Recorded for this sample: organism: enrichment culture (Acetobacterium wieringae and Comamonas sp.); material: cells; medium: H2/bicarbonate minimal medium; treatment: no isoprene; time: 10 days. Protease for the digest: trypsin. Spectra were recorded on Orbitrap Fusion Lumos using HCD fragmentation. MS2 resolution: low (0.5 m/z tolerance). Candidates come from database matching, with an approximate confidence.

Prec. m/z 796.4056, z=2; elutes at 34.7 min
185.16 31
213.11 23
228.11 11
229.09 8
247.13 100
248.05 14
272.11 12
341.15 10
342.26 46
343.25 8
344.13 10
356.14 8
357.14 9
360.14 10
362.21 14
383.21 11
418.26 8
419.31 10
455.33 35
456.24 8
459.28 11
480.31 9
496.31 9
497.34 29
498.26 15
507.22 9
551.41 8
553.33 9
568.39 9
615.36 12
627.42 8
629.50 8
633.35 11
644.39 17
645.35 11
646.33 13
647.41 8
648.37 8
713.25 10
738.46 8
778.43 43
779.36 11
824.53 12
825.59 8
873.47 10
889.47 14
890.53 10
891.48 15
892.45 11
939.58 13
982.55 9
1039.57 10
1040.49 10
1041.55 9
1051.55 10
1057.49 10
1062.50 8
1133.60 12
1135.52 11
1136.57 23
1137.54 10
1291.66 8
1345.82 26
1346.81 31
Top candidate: IVEILKQDQYDPM
Match confidence: secure
Chemical formula: C71H114N16O23S
Precursor error: +0.2 ppm
Cleavage: one end was not made by the enzyme
Stretches of unproven order: I1-V2, K6-Q7, Q9-Y10, P12-M13
Matched peaks: 247.13 y2 | 342.26 b3 | 455.33 b4 | 185.16 a2 | 1345.82 b11 | 213.11 b2 | 362.21 y3 | 939.58 b8 | 824.53 b7 | 1137.54 y9 | 344.13 y3-H2O | 568.39 b5 | 507.22 y4-H2O | 825.59 b7 M+1 | 456.24 b4 M+1